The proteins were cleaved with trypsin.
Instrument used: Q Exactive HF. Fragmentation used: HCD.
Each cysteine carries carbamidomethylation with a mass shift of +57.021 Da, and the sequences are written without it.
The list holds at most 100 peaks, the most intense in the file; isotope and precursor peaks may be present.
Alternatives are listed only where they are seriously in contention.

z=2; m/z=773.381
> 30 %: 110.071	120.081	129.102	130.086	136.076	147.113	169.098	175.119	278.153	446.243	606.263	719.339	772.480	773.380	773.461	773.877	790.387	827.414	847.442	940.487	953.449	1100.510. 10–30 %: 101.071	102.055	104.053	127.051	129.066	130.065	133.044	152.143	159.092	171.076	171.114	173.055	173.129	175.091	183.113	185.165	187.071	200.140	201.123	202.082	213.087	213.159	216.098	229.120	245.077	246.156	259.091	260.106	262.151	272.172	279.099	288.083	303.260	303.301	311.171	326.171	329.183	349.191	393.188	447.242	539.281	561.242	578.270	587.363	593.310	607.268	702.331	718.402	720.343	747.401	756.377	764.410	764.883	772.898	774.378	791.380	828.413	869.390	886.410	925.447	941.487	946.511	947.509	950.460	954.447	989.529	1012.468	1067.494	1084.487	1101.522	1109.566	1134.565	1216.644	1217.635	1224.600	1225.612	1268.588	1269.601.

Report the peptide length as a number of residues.
14 residues long.

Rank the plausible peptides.
[-17.0265]-QVSNGHIAYFPAMK (very high, 99%)

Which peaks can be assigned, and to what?
101.071 = imm Q, 104.053 = imm M, 110.071 = imm H, 120.081 = imm F, 129.102 = y1-18, 130.086 = y1-17, 136.076 = imm Y, 147.113 = y1, 169.098 = internal PA, 183.113 = a2, 202.082 = internal SN, 278.153 = y2, 349.191 = y3, 446.243 = y4, 447.242 = y4 iso1, 539.281 = y9^2, 578.270 = a6, 593.310 = y5, 606.263 = b6, 607.268 = b6 iso1, 702.331 = b7-17, 719.339 = b7, 720.343 = b7 iso1, 756.377 = y6, 773.380 = precursor^2, 773.877 = precursor^2 iso1, 774.378 = precursor^2 iso2, 790.387 = b8, 827.414 = y7, 828.413 = y7 iso1, 925.447 = a9, 940.487 = y8, 941.487 = y8 iso1, 953.449 = b9, 954.447 = b9 iso1, 1100.510 = b10, 1101.522 = b10 iso1, 1134.565 = y10, 1268.588 = b12, 1269.601 = b12 iso1

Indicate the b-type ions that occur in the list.
b6, b7, b8, b9, b10 and b12.

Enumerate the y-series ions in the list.
y1, y2, y3, y4, y5, y6, y7, y8, y9 and y10.